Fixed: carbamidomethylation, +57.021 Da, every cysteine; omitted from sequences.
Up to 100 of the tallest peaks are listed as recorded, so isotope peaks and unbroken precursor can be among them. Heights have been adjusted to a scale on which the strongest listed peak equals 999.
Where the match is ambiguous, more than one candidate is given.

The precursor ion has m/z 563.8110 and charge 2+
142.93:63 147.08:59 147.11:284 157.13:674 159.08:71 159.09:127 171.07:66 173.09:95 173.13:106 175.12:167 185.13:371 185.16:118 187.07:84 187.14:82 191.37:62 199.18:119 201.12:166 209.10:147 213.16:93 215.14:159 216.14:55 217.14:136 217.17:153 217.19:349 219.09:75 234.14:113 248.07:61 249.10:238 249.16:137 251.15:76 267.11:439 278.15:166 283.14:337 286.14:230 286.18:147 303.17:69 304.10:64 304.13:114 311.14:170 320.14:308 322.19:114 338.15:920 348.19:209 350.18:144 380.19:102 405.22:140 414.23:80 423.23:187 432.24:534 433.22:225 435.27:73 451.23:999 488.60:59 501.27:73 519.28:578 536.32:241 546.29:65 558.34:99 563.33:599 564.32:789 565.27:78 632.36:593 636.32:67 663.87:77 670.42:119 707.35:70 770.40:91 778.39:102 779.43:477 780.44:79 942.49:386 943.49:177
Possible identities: {"ALYFISPTSK": "99%"}
PTMs: none | Elemental formula: C54H83N11O15 | Error: +0.4 ppm | Share of listed intensity explained: 33% | Cleavages seen: 7 of 9 | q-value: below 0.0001 | Protein: Syntaxin-binding protein 3 (STXBP3, A3KMZ0) | Position in protein: 77-86 | Measured neutral mass: 1125.607 Da | Stretches of unproven order: A1-L2, P7-T8
Assigned peaks:
y1 147.11
a2 157.13
b2 185.13
y2-H2O 216.14
y2 234.14
int SPT 286.14
b3 348.19
y4-H2O 414.23
y4 432.24
y5-H2O 501.27
y5 519.28
y6 632.36
y7 779.43
y7 M+1 780.44
y8 942.49
y8 M+1 943.49

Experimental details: The biological source of the sample is Bos taurus. Protease for the digest: trypsin. Precursors were fragmented using HCD; instrument: Q Exactive HF.